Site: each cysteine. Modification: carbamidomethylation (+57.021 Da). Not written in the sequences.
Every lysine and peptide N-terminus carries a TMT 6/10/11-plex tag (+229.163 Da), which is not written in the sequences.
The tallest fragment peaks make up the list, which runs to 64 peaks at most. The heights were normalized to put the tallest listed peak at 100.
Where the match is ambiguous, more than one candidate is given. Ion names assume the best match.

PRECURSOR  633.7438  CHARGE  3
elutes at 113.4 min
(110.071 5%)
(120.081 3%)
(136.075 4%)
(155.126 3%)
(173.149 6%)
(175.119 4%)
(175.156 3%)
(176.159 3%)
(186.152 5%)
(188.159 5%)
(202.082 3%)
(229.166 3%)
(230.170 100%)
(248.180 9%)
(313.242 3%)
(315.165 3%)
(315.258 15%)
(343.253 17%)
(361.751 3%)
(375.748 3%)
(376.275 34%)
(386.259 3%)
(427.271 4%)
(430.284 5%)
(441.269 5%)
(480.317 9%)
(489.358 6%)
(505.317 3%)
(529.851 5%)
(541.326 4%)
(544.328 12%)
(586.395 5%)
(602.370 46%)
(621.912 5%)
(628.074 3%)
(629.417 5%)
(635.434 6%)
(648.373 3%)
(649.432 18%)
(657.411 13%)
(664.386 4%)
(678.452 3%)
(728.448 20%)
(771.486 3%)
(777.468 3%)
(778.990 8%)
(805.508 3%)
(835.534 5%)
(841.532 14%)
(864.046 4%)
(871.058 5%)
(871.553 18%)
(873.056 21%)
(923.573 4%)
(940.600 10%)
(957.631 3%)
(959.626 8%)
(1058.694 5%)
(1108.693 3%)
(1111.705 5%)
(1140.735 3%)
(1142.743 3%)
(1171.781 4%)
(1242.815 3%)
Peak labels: 230.170 [intact tag] | 602.370 [y3] | 376.275 [y1] | 728.448 [b5] | 649.432 [b8++] | 343.253 [b1] | 315.258 [a1] | 841.532 [b6] | 657.411 [b4] | 544.328 [b3] | 940.600 [b7] | 480.317 [y4++] | 778.990 [y10++] | 959.626 [y4] | 529.851 [y5++] | 629.417 [a4] | 430.284 [b2] | 1058.694 [y5] | 621.912 [y7++] | 586.395 [y6++] | 923.573 [b7-NH3] | 1171.781 [y6] | 505.317 [y2] | 1242.815 [y7] | 678.452 [y8++] | 628.074 [prec-NH3+++] | 315.165 [int. SNL] | 202.082 [int. SN]
Shortlist:
- LSNLALVKPEK 0.99
Precursor mass error: -4.1 ppm | Explained intensity: 69% | Cleavages seen: 10 of 10 | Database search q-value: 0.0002 | From protein: Programmed cell death protein 5 (Pdcd5, P56812) | Organism: Mus musculus | Neutral mass: 1898.210 Da | Residues whose order the peaks leave open: none

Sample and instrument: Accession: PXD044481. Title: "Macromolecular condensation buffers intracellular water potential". The sample under study is from Mus musculus. Enzyme used for proteolysis: trypsin. Instrument used: Q Exactive. Fragmentation used: HCD.